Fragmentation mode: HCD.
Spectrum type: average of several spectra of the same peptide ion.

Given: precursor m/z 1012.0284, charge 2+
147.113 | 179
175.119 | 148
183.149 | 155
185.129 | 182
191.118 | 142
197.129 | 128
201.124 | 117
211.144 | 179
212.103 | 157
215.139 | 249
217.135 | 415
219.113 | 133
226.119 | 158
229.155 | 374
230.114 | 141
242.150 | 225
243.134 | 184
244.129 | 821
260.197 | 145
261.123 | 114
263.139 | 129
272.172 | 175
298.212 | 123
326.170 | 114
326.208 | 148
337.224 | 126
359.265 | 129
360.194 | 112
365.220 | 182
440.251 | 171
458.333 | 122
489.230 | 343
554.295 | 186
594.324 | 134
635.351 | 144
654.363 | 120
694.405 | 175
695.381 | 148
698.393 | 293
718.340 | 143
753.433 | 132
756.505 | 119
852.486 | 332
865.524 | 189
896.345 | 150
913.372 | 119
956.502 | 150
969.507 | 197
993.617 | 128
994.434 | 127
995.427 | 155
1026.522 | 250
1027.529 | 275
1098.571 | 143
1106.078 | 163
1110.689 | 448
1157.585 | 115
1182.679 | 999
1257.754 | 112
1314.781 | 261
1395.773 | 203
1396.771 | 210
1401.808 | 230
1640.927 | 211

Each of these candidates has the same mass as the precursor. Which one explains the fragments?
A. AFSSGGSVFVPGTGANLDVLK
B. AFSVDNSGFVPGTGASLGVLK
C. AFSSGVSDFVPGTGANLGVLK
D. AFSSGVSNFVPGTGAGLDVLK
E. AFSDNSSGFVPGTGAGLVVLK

AFSDNSSGFVPGTGAGLVVLK, option E.

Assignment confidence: almost certain
Assigned peaks:
147.11 → y1
191.12 → a2
212.10 → TGA-H2O internal
219.11 → b2
230.11 → TGA internal
242.15 → AGL internal
260.20 → y2
359.27 → y3
458.33 → y4
756.51 → y8
896.35 → b9-NH3
913.37 → b9
993.62 → y11-H2O
994.43 → b10-H2O
995.43 → b10-H2O isotope
1110.69 → y12
1257.75 → y13
1314.78 → y14
1401.81 → y15